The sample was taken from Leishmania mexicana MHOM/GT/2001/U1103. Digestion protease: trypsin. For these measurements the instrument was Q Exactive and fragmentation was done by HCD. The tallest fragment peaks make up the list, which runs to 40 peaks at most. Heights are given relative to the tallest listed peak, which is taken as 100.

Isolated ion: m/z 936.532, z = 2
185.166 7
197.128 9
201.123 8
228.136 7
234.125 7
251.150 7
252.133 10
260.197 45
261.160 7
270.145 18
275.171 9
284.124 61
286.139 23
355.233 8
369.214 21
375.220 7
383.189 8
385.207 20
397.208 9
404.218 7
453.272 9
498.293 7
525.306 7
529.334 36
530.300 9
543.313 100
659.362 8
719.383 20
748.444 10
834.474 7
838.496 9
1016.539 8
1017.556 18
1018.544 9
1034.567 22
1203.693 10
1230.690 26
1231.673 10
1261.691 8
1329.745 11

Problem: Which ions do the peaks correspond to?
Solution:
* 260.197 = y2 +LK
* 375.220 = y3 +D
* 543.313 = y5 +PA
* 838.496 = y8 +PVV
* 1261.691 = y13
* 385.207 = b4
* 498.293 = b5 +L
* 748.444 = b7 +LH
* 1034.567 = b11
* 1230.690 = b13 +PV
* 1329.745 = b14 +V
* 525.306 = y5-18
* 1016.539 = b11-18
* 185.166 = a2
* 197.128 = internal PV
* 251.150 = internal LH
* 252.133 = internal ATP-18
* 270.145 = internal ATP
* 284.124 = internal PAD
* 286.139 = internal LGD
* 369.214 = internal ATPV
* 383.189 = internal VPAD
* 397.208 = internal PADL

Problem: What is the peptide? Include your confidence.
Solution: VLGDLLHGGATPVVPADLK [confident]

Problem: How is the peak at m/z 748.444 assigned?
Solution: The annotation at m/z 748.444 is b7, which stands for the first 7 residues (VLGDLLH), charge 1+.

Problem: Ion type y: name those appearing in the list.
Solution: y2, y3, y5, y8 and y13.

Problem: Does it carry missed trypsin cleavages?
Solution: Count: 0.